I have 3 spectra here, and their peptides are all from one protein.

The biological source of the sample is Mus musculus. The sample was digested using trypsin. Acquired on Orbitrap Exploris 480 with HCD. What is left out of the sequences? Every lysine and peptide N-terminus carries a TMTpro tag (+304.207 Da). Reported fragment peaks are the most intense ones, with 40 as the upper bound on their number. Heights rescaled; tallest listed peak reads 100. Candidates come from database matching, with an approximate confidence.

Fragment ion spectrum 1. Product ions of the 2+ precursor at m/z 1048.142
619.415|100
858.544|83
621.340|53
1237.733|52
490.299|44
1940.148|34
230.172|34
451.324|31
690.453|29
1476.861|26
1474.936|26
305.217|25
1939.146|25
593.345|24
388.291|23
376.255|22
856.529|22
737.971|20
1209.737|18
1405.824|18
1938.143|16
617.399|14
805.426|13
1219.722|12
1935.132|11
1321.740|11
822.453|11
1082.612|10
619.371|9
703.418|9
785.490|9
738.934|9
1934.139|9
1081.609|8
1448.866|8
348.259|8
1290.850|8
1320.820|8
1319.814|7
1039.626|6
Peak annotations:
305.217,intact tag
348.259,a1
376.255,b1
451.324,y1
490.299,b2
593.345,a3
617.399,internal PSK
619.371,b6^2
619.415,y3
621.340,b3
690.453,y4
703.418,b8^2
737.971,y9^2
738.934,b9^2
785.490,internal PSKPA
805.426,b5
856.529,internal PSKPAA
858.544,y6
1039.626,p-NH3^2
1209.737,a6
1219.722,b6-H2O
1237.733,b6
1290.850,y7
1405.824,b8
1448.866,a9
1474.936,y9
1476.861,b9
Proposed peptide: ANMPSKPAAPAK - 99%

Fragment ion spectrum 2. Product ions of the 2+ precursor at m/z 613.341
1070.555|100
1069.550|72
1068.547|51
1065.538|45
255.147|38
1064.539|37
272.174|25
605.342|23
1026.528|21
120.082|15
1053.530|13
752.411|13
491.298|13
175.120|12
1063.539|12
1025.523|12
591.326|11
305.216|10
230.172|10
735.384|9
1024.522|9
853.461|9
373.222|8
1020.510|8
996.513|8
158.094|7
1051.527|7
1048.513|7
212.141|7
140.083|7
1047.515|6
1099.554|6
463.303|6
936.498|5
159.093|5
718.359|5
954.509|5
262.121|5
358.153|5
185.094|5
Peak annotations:
120.082,imm. F
158.094,y1-NH3
159.093,imm. W
175.120,y1
255.147,y2-NH3
272.174,y2
305.216,intact tag
373.222,y3
463.303,a1
491.298,b1
605.342,b2
718.359,y6-NH3
735.384,y6
752.411,b3
853.461,b4
936.498,b5-H2O
954.509,b5
Proposed peptide: WNFTTPR - 99%

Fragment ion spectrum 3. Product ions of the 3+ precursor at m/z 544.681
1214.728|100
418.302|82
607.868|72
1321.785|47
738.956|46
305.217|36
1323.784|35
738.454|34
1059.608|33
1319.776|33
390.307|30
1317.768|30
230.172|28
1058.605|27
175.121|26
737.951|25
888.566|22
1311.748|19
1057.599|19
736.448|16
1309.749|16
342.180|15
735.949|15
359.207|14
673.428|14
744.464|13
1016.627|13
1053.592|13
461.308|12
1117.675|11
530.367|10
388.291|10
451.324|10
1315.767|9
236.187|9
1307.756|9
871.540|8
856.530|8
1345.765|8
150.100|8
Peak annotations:
175.121,y1
305.217,intact tag
342.180,y3-NH3
359.207,y3
390.307,a1
418.302,b1
530.367,internal PK
607.868,y9^2
673.428,b4
744.464,b5
856.530,internal PTGAPK
871.540,y5-NH3
888.566,y5
1016.627,y7
1117.675,y8
1214.728,y9
Proposed peptide: LPTGAPKPSR - 99%

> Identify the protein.
Cytoskeleton-associated protein 5 (Ckap5, A2AGT5).